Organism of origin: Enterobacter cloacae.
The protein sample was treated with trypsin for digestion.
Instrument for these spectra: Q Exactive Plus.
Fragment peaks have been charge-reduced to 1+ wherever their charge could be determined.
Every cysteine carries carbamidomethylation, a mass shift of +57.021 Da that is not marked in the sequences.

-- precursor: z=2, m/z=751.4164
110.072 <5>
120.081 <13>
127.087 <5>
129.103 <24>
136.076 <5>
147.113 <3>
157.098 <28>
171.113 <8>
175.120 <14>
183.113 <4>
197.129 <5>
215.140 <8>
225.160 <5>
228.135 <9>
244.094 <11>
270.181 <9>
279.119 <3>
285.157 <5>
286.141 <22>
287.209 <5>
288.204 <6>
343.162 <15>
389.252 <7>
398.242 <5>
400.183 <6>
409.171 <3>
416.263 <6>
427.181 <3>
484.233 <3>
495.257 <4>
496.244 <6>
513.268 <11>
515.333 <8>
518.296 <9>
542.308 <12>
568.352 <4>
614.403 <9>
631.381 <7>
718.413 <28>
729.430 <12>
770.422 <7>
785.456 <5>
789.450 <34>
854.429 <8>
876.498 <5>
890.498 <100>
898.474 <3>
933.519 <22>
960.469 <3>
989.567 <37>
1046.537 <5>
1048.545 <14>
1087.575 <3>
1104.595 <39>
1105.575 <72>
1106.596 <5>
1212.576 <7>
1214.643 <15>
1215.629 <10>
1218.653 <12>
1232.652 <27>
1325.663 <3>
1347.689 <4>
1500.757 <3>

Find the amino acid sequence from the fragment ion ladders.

At charge 2+, a precursor m/z of 751.4164 gives a neutral mass of 1500.818 Da.

The y series is read from the C-terminus and starts from water plus a proton (19.018):
y1 175.120: +156.102 = R
y2 288.204: +113.084 = L/I
y3 389.252: +101.048 = T
y4 518.296: +129.044 = E
y5 631.381: +113.085 = L/I
y6 718.413: +87.032 = S
y7 789.450: +71.037 = A
y8 890.498: +101.048 = T
y9 989.567: +99.069 = V
y10 1104.595: +115.028 = D
y11 1232.652: +128.057 = Q
Remainder from the last y ion to MH+: 269.17 = a gap, perhaps L/I + R

Take a proton (1.007) as the start and read the b series from the N-terminus:
b2 171.113: +170.106 = a gap, perhaps A + V, or G + L/I
b3 270.181: +99.068 = V
b4 398.242: +128.061 = Q
b5 513.268: +115.026 = D

Partial sequence: [gap 170.106]VQDVTASLETLR. Each L may be isoleucine.

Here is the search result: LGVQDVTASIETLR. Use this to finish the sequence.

170.106: LG, 170.106 by calculation
Calculated mass 1500.815 Da; observed 1500.818 Da.

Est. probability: 0.99
Annotated peaks:
* 129.103 = int(GV-28)
* 157.098 = int(GV)
* 171.113 = b2
* 175.120 = y1
* 197.129 = int(TL-18)
* 215.140 = int(TL)
* 228.135 = int(VQ)
* 244.094 = int(QD)
* 270.181 = b3
* 285.157 = int(GVQ)
* 288.204 = y2
* 343.162 = int(VQD)
* 389.252 = y3
* 398.242 = b4
* 400.183 = int(GVQD)
* 495.257 = b5-18
* 496.244 = b5-17
* 513.268 = b5
* 518.296 = y4
* 631.381 = y5
* 718.413 = y6
* 789.450 = y7
* 854.429 = b9-17
* 890.498 = y8
* 989.567 = y9
* 1087.575 = y10-17
* 1104.595 = y10
* 1215.629 = y11-17
* 1232.652 = y11